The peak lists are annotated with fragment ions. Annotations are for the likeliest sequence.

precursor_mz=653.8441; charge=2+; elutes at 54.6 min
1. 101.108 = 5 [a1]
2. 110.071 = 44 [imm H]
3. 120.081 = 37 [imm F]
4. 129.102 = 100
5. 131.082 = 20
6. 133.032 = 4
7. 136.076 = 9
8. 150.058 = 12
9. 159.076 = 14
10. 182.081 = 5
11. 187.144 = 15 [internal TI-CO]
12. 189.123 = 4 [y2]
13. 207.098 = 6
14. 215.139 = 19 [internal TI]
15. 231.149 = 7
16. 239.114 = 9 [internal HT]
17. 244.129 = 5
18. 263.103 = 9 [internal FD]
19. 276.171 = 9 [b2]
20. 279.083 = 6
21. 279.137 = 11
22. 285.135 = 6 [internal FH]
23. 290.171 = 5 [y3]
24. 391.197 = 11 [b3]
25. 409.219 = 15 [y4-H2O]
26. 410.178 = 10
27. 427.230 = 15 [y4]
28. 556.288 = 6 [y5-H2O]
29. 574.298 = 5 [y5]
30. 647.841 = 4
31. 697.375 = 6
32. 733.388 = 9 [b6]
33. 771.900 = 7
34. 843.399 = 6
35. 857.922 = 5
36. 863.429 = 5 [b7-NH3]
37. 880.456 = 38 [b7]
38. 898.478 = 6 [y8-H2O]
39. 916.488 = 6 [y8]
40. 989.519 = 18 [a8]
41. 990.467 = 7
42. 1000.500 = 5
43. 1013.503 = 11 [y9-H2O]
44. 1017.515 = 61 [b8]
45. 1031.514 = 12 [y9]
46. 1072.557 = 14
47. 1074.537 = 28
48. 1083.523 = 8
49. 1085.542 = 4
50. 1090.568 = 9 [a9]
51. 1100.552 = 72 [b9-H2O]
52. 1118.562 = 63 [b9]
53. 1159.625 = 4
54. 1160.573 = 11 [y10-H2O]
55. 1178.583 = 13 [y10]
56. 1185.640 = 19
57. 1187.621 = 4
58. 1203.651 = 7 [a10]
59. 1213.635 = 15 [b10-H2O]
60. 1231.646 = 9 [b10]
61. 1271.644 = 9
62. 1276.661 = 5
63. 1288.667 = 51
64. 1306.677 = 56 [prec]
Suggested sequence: KFDTQLFHTIG (near certain)
Modifications: none | Molecular formula: C61H91N15O17 | Calculated mass: 1305.6717 Da | Intensity explained: 62% | Protein: Ras-related protein Rab-9A (RAB9A, P51151) | Residues: 31-41 | Organism: Homo sapiens | Residues whose order the peaks leave open: T4-L6

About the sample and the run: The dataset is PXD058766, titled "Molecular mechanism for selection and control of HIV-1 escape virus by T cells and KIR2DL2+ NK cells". Species in the dataset: Homo sapiens and Human immunodeficiency virus 1. Conditions of this sample: strain: CD4.221-C*12:02; material: B lymphoblastoid cells; treatment: HIV-1 NL4-3 PolV472A infection; genotype: virus Pol V472A mutant; time: 3 days post infection; extract: HLA class I peptides (W6/32 immunoprecipitation); fraction: odd fraction pool. Protease digestion: not performed. MS used: Q Exactive HF.